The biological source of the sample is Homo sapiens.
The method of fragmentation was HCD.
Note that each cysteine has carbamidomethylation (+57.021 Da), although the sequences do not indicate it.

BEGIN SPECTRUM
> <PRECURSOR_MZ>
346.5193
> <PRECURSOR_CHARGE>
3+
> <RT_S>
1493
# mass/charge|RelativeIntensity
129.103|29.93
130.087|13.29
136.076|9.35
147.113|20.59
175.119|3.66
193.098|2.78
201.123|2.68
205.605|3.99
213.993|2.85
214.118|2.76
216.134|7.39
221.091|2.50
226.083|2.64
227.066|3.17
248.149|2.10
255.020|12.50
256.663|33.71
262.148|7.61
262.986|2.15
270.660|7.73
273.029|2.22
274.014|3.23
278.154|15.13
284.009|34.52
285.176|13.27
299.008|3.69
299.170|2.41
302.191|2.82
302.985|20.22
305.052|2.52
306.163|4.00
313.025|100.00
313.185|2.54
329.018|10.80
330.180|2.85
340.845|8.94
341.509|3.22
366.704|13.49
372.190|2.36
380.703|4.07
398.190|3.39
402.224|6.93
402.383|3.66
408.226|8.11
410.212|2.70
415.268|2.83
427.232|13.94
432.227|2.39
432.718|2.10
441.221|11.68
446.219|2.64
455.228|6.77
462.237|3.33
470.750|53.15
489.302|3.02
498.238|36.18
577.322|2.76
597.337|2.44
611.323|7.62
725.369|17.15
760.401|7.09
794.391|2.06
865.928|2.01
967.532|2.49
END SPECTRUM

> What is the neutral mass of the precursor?
First m/z − 1.00728, then × 3: 1036.536 Da.

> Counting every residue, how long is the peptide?
It contains 9 residues.

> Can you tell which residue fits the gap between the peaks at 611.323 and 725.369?
Observed difference: 114.046. Matching residue: asparagine (N). Residue mass: 114.043.

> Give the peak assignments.
y1 at 147.113 | y2 at 278.154 | y3 at 441.221 | y4 at 498.238 | y5 at 611.323 | y5++ at 306.163 | y6 at 725.369 | y8++ at 470.750 | b3 at 313.185 | b4 at 427.232 | b4++ at 214.118 | b5++ at 270.660 | b6 at 597.337 | b6++ at 299.170 | b7 at 760.401 | b7++ at 380.703 | b8++ at 446.219 | y1-H2O at 129.103 | y1-NH3 at 130.087 | y8-NH3++ at 462.237 | b4-NH3++ at 205.605 | b5-NH3++ at 262.148 | b7-NH3++ at 372.190 | precursor-NH3+++ at 340.845 | int GY-CO at 193.098 | int SK at 216.134 | int GY at 221.091 | int SKN at 330.180 | immonium Y at 136.076

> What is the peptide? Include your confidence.
- PSKNLGYMK: 0.99

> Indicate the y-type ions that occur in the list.
y1, y2, y3, y4, y5, y6 and y8.

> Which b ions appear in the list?
b3, b4, b5, b6, b7 and b8.